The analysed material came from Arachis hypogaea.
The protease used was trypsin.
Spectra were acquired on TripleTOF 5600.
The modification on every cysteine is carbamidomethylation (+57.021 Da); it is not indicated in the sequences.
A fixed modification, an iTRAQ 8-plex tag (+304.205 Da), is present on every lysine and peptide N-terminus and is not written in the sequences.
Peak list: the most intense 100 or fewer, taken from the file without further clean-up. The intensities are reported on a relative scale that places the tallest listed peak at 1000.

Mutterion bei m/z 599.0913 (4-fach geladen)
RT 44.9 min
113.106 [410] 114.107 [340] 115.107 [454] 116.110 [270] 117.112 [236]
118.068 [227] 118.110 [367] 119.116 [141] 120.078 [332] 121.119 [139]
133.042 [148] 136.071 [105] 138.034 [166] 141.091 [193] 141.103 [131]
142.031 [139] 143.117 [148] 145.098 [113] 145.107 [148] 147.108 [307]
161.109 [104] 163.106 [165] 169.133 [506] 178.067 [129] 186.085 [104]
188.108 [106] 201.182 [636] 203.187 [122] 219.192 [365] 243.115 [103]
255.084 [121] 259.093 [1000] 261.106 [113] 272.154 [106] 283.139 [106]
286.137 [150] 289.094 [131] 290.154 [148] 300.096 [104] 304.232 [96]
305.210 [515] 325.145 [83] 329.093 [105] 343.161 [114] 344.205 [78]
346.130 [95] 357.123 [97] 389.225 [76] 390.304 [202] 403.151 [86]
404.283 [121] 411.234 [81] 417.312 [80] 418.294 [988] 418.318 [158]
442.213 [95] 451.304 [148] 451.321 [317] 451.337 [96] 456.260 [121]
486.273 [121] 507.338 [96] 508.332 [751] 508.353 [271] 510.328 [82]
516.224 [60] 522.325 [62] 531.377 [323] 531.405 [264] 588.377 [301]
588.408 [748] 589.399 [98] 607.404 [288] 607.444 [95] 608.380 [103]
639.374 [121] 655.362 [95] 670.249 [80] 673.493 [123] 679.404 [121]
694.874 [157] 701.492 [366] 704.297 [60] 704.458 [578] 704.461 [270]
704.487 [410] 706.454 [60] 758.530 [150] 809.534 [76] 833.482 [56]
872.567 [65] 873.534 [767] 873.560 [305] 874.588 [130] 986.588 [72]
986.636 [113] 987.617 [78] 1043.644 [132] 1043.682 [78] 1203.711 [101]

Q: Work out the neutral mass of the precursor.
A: Mass (neutral) 2392.336 Da, computed as (m/z − 1.00728) × 4.

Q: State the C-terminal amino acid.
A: K, that is, lysine.

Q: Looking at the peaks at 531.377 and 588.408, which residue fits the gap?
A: The spacing of 57.031 matches glycine (G), whose residue mass is 57.021.

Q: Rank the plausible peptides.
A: ILGLGDLGCQGMGIPVGK [near certain]

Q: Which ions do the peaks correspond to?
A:
113.106 reporter ion
114.107 reporter ion
115.107 reporter ion
116.110 reporter ion
117.112 reporter ion
118.110 reporter ion
119.116 reporter ion
121.119 reporter ion
133.042 Imm-C(cam)
305.210 intact tag
343.161 internal-GLGD
390.304 a1
418.294 b1
451.321 y1
508.332 y2
531.377 b2
588.408 b3
589.399 y3-H2O
607.404 y3
673.493 a4
701.492 b4
704.461 y4
873.534 b6
986.636 b7
1043.644 b8

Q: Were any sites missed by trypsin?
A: Zero.

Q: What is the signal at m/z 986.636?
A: m/z 986.636 is identified as b7, representing the first 7 residues (ILGLGDL), charge 1+.

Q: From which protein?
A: Malic enzyme (Ahy_A07g033263, A0A445C8P8), residues 214 to 231 (other genes whose proteins hold it: 6).